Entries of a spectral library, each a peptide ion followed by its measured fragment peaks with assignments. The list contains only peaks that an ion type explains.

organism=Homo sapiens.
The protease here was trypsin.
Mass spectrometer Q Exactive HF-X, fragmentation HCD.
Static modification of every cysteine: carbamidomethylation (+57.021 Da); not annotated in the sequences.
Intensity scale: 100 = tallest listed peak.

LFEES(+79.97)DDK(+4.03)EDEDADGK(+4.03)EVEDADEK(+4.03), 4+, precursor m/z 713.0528
{233.165, 100%} (a2)
{245.077, 6%} (int(ED))
{249.124, 13%} (int(FE-28))
{259.093, 5%} (int(EE))
{261.160, 31%} (b2)
{262.170, 31%} (y2-18)
{277.119, 11%} (int(FE))
{280.181, 42%} (y2)
{395.207, 5%} (y3)
{466.245, 18%} (y4)
{564.286, 23%} (y10^2)
{581.274, 10%} (y5)
{621.800, 6%} (y11^2)
{657.318, 17%} (y12^2)
{710.315, 17%} (y6)
{714.835, 7%} (y13^2)
{779.348, 6%} (y14^2)
{809.384, 22%} (y7)
{836.874, 9%} (y15^2)
{901.386, 9%} (y16^2)
{912.707, 12%} (y23^3)
{938.426, 33%} (y8)
{967.443, 5%} (y17^2)
{1127.573, 7%} (y10)
{1160.421, 5%} (b9-17)
{1242.594, 5%} (y11)
Chance of being right: 0.99

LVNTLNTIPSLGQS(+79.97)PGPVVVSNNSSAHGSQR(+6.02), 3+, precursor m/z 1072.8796
{202.083, 13%} (int(SN))
{213.161, 14%} (b2)
{216.099, 14%} (int(NT))
{297.156, 11%} (int(VNT-18))
{311.172, 9%} (int(NTL-18))
{315.167, 27%} (int(VNT))
{327.203, 10%} (b3)
{329.183, 12%} (int(NTL))
{410.241, 16%} (b4-18)
{428.251, 15%} (b4)
{442.267, 7%} (int(LNTI))
{453.251, 19%} (y4)
{483.257, 6%} (int(PSLGQ))
{523.329, 11%} (b5-18)
{541.337, 8%} (b5)
{575.768, 7%} (y11^2)
{590.314, 13%} (y5)
{738.425, 12%} (b7-18)
{739.402, 12%} (b7-17)
{748.383, 7%} (y7)
{756.426, 8%} (b7)
{772.901, 8%} (y15^2)
{849.938, 19%} (y17^2)
{851.512, 10%} (b8-18)
{852.488, 13%} (b8-17)
{884.446, 6%} (y18-98^2)
{949.456, 7%} (y9)
{976.988, 9%} (y20-98^2)
{1025.972, 6%} (y20^2)
{1063.500, 8%} (y10)
{1125.575, 100%} (y23-98^2)
{1150.532, 37%} (y11)
{1165.573, 11%} (y23-18^2)
{1174.567, 70%} (y23^2)
{1182.110, 8%} (y24-98^2)
{1231.095, 7%} (y24^2)
{1249.607, 23%} (y12)
{1281.644, 11%} (y25^2)
{1289.678, 11%} (y26-98^2)
{1338.653, 10%} (y26^2)
{1348.665, 18%} (y13)
{1544.772, 9%} (y15)
{1698.864, 41%} (y17)
Chance of being right: 0.99

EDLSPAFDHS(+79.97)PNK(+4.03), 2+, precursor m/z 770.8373
{201.124, 22%} (int(LS))
{227.067, 23%} (b2-18)
{245.077, 82%} (b2)
{340.152, 22%} (b3-18)
{358.162, 34%} (b3)
{362.235, 21%} (y3)
{427.183, 40%} (b4-18)
{431.193, 16%} (int(PAFD))
{431.258, 11%} (y4-98)
{445.195, 22%} (b4)
{499.755, 35%} (y9-98^2)
{529.237, 10%} (y4)
{539.738, 19%} (y9-18^2)
{543.275, 9%} (y10-98^2)
{548.743, 39%} (y9^2)
{592.259, 10%} (y10^2)
{666.294, 39%} (y5)
{683.341, 24%} (y6-98)
{781.319, 28%} (y6)
{830.414, 25%} (y7-98)
{901.452, 14%} (y8-98)
{928.383, 21%} (y7)
{998.502, 100%} (y9-98)
{1078.466, 22%} (y9-18)
{1079.449, 12%} (y9-17)
{1085.531, 14%} (y10-98)
{1096.477, 59%} (y9)
Chance of being right: 0.99

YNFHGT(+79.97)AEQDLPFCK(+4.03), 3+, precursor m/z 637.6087
{217.135, 8%} (int(PF-28))
{244.094, 8%} (int(QD))
{245.128, 10%} (int(PF))
{278.115, 10%} (b2)
{278.149, 15%} (y4^2)
{285.134, 5%} (int(FH))
{293.159, 7%} (y2-18)
{294.143, 4%} (y2-17)
{308.106, 4%} (int(FC))
{311.169, 48%} (y2)
{405.160, 19%} (int(PFC))
{447.232, 6%} (y7-18^2)
{451.696, 8%} (b8-98^2)
{458.238, 18%} (y3)
{534.247, 5%} (a4)
{555.292, 100%} (y4)
{562.242, 7%} (b4)
{573.234, 5%} (b10-98^2)
{619.261, 7%} (b5)
{668.375, 22%} (y5)
{702.299, 11%} (b6-98)
{773.338, 23%} (b7-98)
{783.401, 21%} (y6)
{871.315, 4%} (b7)
{894.431, 9%} (y7-17)
{902.382, 22%} (b8-98)
{911.461, 5%} (y7)
{1000.363, 11%} (b8)
{1145.466, 18%} (b10-98)
{1243.445, 10%} (b10)
Chance of being right: 0.99

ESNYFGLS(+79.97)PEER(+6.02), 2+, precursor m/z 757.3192
{202.083, 5%} (int(SN))
{217.083, 4%} (b2)
{250.119, 14%} (int(NY-28))
{278.113, 5%} (int(NY))
{283.144, 4%} (int(YF-28))
{310.182, 13%} (y2)
{311.139, 2%} (int(YF))
{313.115, 41%} (b3-18)
{331.125, 21%} (b3)
{365.145, 5%} (int(SNY))
{425.183, 3%} (int(NYF))
{461.742, 3%} (y8-98^2)
{466.194, 11%} (a4)
{476.179, 17%} (b4-18)
{494.190, 8%} (b4)
{510.728, 3%} (y8^2)
{536.278, 50%} (y4)
{605.301, 22%} (y5-98)
{623.244, 2%} (b5-18)
{641.260, 2%} (b5)
{680.269, 2%} (b6-18)
{685.270, 3%} (y5-18)
{703.279, 12%} (y5)
{718.384, 18%} (y6-98)
{775.406, 100%} (y7-98)
{873.383, 36%} (y7)
{922.475, 85%} (y8-98)
{1020.451, 25%} (y8)
{1085.537, 17%} (y9-98)
{1183.520, 5%} (y9)
{1199.578, 4%} (y10-98)
Chance of being right: 0.99